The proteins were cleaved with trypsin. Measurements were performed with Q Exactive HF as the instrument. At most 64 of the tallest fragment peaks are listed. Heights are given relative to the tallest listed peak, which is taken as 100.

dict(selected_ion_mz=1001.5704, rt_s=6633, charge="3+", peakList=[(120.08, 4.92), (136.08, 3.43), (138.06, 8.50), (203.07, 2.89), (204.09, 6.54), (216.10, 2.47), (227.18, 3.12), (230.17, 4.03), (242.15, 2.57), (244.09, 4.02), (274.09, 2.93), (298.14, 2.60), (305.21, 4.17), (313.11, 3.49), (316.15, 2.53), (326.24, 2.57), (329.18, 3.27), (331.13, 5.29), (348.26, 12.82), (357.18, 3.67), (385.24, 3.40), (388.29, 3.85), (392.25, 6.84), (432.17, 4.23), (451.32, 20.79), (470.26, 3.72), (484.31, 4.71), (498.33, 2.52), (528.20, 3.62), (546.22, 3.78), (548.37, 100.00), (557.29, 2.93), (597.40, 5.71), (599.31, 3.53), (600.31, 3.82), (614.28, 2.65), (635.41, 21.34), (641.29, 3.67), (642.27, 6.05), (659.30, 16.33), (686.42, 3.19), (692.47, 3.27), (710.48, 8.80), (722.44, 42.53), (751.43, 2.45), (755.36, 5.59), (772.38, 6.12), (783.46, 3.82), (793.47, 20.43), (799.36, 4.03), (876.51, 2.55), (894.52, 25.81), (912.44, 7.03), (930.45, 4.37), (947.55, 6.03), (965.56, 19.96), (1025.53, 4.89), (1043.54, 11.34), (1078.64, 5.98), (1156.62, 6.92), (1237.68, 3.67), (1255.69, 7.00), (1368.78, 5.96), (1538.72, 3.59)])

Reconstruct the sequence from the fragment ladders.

Charge 3+ and m/z 1001.5704 put the neutral mass of the precursor at 3001.689 Da.

The y ladder begins at 19.018 (water plus a proton) and is read from the C-terminus:
y1 451.32: +432.30 = K(+304.21)
y2 548.37: +97.05 = P
y3 635.41: +87.04 = S
y4 722.44: +87.03 = S
y5 793.47: +71.03 = A
y6 894.52: +101.05 = T
y7 965.56: +71.04 = A
y8 1078.64: +113.08 = L/I
How far from the last y ion to MH+? 1924.06 = a stretch that the mass alone does not identify

Here is the b series, read from the N-terminus and starting from a proton (1.007):
b2 203.07: +202.06 = a gap that fits A + M, or D + S (order open)
b3 331.13: +128.06 = Q
b4 432.17: +101.04 = T
b5 546.22: +114.05 = N
b6 659.30: +113.08 = L/I
b7 772.38: +113.08 = L/I
b9 930.45: +158.07 = a gap that fits A + S, or G + T (order open)
b10 1043.54: +113.09 = L/I
b11 1156.62: +113.08 = L/I
b12 1255.69: +99.07 = V
b13 1368.78: +113.09 = L/I

From b 1368.78, y 1078.64 and the neutral mass: 556.28 = a stretch that the mass alone does not identify

The steps fix [gap 202.06]QTNLL[gap 158.07]LLVL[gap 556.28]LATASSPK(tmtpro), where a mass stands for residues that they leave open. L is written for L/I.

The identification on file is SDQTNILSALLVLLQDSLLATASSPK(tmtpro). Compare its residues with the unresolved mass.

SD weighs 202.059, for the gap of 202.06.
SA weighs 158.069, for the gap of 158.07.
LQDSL weighs 556.286, for the gap of 556.28.
Total: 3001.687 Da calculated, 3001.689 Da from the precursor.

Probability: 0.99
Fragment annotation: y1 = 451.32, y2 = 548.37, y3 = 635.41, y4 = 722.44, y5 = 793.47, y6 = 894.52, y7 = 965.56, y8 = 1078.64, b2 = 203.07, b3 = 331.13, b4 = 432.17, b5 = 546.22, b6 = 659.30, b7 = 772.38, b9 = 930.45, b10 = 1043.54, b11 = 1156.62, b12 = 1255.69, b13 = 1368.78, y6-H2O = 876.51, y7-H2O = 947.55, b3-H2O = 313.11, b5-H2O = 528.20, b6-H2O = 641.29, b6-NH3 = 642.27, b7-NH3 = 755.36, b9-H2O = 912.44, b10-H2O = 1025.53, b12-H2O = 1237.68, TN internal = 216.10, IL internal = 227.18, LQ internal = 242.15, DQ internal = 244.09, DSL-H2O internal = 298.14, DSL internal = 316.15, LLV internal = 326.24, TNI internal = 329.18, LQD internal = 357.18, ILSA internal = 385.24, LLQD internal = 470.26, intact tag = 305.21